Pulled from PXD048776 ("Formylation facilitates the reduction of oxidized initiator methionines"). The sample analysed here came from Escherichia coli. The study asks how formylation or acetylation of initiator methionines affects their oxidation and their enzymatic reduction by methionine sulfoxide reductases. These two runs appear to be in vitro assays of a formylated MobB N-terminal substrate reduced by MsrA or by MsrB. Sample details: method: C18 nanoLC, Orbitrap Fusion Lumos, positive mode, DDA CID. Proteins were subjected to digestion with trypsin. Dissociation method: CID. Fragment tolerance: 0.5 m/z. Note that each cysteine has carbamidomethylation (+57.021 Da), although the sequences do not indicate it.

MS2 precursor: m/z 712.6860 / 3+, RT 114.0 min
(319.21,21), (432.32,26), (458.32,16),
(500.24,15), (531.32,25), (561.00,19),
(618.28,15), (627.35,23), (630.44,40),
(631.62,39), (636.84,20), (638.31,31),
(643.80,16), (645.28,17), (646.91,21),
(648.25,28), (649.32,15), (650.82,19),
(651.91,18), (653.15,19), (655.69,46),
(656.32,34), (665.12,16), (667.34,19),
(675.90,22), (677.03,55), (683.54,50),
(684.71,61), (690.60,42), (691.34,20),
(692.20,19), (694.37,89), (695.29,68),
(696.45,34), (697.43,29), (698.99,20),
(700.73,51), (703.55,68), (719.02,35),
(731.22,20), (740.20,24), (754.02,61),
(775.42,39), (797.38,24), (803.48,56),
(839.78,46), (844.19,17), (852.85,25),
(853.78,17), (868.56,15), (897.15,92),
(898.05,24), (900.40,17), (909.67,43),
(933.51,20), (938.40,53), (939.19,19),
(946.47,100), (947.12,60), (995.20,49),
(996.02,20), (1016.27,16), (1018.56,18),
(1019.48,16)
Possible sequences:
* DEVNELAEELGADVVVIGSR and a sodium ion in place of a proton (+21.982 Da), position not fixed by the fragments | 0.90
Source protein: Universal stress protein G (uspG, Q8XBT3)
Location: 95-114
Precursor neutral mass: 2135.036 Da
Peak labels: y3 (319.21), y4 (432.32), b4 or y9^2 (458.32), y5 (531.32), y6 (630.44), b12^2 (646.91), y13^2 (683.54), y14^2 (719.02), b14^2 (754.02), y15^2 (775.42), b15^2 (803.48), y16^2 (839.78), b16^2 (852.85), y17^2 (897.15), b8 (900.40), b17^2 (909.67), b18^2 (938.40), y18^2 (946.47)